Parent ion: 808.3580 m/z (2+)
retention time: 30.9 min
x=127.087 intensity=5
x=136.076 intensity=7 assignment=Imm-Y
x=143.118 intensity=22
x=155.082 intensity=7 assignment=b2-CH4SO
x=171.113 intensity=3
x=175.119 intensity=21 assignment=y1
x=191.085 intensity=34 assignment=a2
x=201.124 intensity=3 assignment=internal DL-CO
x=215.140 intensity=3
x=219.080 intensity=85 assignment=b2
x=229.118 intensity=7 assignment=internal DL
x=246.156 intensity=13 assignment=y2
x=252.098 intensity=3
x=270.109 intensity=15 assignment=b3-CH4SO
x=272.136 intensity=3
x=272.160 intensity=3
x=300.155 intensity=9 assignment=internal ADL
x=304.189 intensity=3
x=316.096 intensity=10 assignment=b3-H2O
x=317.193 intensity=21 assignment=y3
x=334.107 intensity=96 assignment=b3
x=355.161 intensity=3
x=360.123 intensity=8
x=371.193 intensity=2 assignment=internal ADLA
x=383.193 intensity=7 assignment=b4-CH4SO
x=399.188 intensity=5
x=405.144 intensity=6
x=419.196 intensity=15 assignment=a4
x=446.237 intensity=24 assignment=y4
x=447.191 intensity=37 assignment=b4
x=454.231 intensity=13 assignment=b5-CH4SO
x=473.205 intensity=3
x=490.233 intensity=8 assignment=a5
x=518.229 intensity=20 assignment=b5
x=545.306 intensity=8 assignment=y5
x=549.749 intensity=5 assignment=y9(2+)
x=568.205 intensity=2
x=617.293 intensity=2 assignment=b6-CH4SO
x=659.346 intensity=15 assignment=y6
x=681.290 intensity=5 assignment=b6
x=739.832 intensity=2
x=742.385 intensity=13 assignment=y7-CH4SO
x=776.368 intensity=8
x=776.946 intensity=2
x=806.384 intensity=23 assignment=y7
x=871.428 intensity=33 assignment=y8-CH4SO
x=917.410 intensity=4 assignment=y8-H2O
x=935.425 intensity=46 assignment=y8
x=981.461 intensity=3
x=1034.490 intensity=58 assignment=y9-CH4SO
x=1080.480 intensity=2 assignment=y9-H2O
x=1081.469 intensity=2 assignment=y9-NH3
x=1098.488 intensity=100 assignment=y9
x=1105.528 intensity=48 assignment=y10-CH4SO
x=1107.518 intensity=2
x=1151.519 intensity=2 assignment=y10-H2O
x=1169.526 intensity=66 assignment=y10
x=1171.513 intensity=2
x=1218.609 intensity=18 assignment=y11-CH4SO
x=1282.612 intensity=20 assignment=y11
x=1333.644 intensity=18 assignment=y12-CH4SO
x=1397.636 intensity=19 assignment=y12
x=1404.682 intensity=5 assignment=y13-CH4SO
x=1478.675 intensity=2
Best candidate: M[Oxidation]ADLAYEM[Oxidation]NVEAAR
Confidence: almost certain
Chemical formula: C66H106N18O25S2 | Bond coverage: 12 of 13 | Residues the ladder does not order: M1-A2

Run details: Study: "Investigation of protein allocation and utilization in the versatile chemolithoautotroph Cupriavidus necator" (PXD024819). Species: Cupriavidus necator H16. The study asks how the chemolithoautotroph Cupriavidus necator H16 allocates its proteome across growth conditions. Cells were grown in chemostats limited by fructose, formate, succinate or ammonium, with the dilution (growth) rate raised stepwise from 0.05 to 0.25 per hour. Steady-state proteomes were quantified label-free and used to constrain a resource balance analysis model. The sample: strain: H16 (DSM 428); genome: GCA_000009285.2; material: whole cells; setting: chemostat steady state; medium: minimal medium, ammonium limitation (fructose carbon source); dilution rate: 0.25 per hour. Protease used: trypsin. Recorded with HCD fragmentation (instrument: Q Exactive HF).